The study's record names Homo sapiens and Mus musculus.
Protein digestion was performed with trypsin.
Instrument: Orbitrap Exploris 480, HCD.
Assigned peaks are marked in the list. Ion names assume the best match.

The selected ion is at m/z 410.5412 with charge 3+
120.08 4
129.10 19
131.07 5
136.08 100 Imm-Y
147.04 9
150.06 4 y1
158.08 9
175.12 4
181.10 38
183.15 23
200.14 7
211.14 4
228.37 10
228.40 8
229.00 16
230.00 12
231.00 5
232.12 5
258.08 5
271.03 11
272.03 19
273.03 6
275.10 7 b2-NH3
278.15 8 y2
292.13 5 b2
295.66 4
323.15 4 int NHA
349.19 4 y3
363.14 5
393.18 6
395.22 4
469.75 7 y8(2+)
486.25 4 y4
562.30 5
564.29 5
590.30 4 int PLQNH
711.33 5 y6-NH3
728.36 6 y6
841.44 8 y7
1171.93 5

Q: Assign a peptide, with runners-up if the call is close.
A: YQPLQNHAKM
Certainty: secure
Competing matches: n/a

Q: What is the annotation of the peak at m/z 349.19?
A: At m/z 349.19: y3, corresponding to the last 3 residues (AKM), charge 1+.